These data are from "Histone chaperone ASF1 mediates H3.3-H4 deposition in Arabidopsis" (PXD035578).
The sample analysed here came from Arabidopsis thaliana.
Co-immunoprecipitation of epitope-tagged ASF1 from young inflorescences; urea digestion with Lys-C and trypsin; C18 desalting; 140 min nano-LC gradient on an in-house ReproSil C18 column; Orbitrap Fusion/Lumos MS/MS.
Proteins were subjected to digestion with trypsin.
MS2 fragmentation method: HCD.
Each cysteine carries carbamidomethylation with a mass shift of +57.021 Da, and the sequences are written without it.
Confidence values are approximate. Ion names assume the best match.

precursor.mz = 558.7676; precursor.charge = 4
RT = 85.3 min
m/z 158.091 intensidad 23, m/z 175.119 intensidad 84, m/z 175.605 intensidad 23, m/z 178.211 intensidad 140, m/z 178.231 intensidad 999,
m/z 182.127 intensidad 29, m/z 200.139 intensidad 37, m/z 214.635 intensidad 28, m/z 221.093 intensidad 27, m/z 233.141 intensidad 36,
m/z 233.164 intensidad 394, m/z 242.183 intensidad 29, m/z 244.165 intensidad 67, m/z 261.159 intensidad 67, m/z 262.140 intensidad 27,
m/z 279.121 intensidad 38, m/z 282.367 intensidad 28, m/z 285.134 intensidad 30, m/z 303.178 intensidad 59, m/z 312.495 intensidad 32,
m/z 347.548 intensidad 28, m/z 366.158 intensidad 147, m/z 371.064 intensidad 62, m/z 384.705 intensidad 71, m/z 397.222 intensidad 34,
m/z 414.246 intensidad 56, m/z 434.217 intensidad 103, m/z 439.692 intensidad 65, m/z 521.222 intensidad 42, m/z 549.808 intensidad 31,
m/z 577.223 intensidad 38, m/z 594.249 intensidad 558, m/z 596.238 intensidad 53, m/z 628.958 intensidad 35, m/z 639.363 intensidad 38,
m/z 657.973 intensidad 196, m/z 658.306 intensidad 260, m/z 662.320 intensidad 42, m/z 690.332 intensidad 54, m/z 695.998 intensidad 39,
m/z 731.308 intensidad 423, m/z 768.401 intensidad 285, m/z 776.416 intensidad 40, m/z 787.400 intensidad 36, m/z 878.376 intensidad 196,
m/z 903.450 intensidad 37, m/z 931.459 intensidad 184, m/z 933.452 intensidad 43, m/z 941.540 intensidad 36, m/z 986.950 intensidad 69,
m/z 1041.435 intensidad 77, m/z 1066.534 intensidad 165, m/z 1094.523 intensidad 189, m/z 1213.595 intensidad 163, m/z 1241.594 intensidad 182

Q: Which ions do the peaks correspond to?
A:
y1 +R 175.119
y3 +AG 303.178
y4 +M 434.217
y5 +C 594.249
y6 +H 731.308
y6++ 366.158
y7 +F 878.376
y7++ 439.692
y8 +Y 1041.435
y8++ 521.222
y15+++ 628.958
y16+++ +S 657.973
b2 +FL 261.159
y1-NH3 158.091
y5-NH3 577.223
a2 233.164
int SGLR 414.246
y16+++ M+1 658.306

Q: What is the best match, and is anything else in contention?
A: FLSGLRPQEYYFHCMAGR (0.99)

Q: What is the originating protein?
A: DNA-directed RNA polymerase I subunit 1 (NRPA1, Q9SVY0), residues 999 to 1016; it is shared, with other genes numbering 3.

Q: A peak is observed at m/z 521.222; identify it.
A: It is y8++ at m/z 521.222: the last 8 residues (YFHCMAGR), charge 2+.

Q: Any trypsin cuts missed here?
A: Zero.